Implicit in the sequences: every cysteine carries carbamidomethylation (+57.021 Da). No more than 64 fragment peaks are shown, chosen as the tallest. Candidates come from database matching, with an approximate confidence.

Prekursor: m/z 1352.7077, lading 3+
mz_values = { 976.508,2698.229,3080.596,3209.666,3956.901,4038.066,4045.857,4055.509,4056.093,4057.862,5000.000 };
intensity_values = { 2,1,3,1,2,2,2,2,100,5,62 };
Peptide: VTASLQFTQPLQDTDVLNTQNATLTCEVQGIPKPTVK
Reliability: toss-up, 60%
Could also be: anything else (toss-up, 40%)
Observed mass: 4055.101 Da
Assigned peaks:
3080.596  y28
976.508  b9
4056.093  precursor

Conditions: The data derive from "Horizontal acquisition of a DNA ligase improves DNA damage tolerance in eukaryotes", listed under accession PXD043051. Organism(s): Adineta vaga. Sample details: material: whole animal soluble protein extract. Digested with trypsin. Spectra from timsTOF Pro.